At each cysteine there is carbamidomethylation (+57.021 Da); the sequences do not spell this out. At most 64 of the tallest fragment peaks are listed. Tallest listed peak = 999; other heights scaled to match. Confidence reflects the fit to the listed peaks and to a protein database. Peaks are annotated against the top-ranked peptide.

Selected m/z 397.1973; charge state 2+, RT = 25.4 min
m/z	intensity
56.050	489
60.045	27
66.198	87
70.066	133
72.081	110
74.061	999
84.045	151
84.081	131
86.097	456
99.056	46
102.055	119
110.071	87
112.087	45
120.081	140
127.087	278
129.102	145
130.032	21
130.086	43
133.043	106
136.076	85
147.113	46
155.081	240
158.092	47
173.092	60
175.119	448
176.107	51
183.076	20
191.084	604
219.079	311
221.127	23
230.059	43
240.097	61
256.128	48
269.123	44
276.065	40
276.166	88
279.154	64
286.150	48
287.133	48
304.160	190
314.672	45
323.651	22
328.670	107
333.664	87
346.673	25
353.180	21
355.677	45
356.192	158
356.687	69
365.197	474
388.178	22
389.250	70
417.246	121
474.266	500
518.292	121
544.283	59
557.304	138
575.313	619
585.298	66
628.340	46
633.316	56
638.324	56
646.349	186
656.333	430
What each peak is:
74.06  imm T
84.05  imm E-H2O
86.10  imm L/I
102.06  imm E
112.09  imm R-NH3
155.08  b2-CH4SO+
158.09  y1-NH3+
175.12  y1+
191.08  a2+
219.08  b2+
256.13  b3-CH4SO+
279.15  y5-H2O++
286.15  y2-H2O+
287.13  y2-NH3+
304.16  y2+
314.67  y6-H2O++
365.20  precursor-CH4SO++
417.25  y3+
474.27  y4+
557.30  y5-H2O+
575.31  y5+
628.34  y6-H2O+
646.35  y6+
Proposed sequence: M(ox)ATGLER
Certainty: 0.99
Chemical formula: C31H56N10O12S | Theoretical neutral mass: 792.3800 Da | Intensity explained: 61% | Protein: Heterogeneous nuclear ribonucleoprotein M (Hnrnpm, Q9D0E1) | Location: 550-556 | Protein's organism: Mus musculus | Observed mass: 792.380 Da

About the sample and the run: The sample derives from Mus musculus. The peptides come from proteins digested with trypsin. Instrument = Q Exactive Plus.